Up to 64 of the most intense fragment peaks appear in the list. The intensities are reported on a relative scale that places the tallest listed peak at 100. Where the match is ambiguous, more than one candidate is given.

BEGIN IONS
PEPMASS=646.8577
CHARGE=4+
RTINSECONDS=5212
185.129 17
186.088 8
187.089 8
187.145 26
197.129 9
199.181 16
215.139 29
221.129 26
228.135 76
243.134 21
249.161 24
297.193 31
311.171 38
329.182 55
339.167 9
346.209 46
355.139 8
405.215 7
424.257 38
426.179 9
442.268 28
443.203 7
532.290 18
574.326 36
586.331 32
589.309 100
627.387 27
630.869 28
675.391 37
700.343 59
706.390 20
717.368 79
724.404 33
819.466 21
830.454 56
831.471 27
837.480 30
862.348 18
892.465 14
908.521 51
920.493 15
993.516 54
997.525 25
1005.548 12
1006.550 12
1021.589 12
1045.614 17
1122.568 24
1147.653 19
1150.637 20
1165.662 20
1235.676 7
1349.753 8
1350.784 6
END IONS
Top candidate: VQTLPAKPSAATLALEYLQGWAQK (0.99)
Explained intensity: 66%
Backbone bonds with an ion: 12 of 23
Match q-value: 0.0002
Protein match: Cholesin (Chlsn, Q9CXL3)
Position in protein: 88-111
Stretches of unproven order: V1-Q2, P5-T12, L13-A14, A22-K24
Ion assignments:
346.21 → y3
532.29 → y4
589.31 → y5
717.37 → y6
830.45 → y7
993.52 → y8
1122.57 → y9
228.14 → b2
329.18 → b3
442.27 → b4
1165.66 → b12
675.39 → b14++
700.34 → y6-NH3
311.17 → b3-H2O
424.26 → b4-H2O
1147.65 → b12-H2O
574.33 → b12-H2O++
630.87 → b13-H2O++
185.13 → LA internal
186.09 → QG internal
187.15 → TL-CO internal
197.13 → TL-H2O internal
215.14 → TL internal
243.13 → LE internal
297.19 → PAK internal
405.22 → YLQ internal
443.20 → QGWA internal

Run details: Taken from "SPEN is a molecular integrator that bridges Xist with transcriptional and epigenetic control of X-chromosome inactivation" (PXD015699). The sample analysed here came from Mus musculus. Experimental condition: material: nuclear extract; extract: GFP-trap immunoprecipitate. Enzyme used for proteolysis: trypsin. Fragment spectra were generated by HCD and measured on Q Exactive HF-X.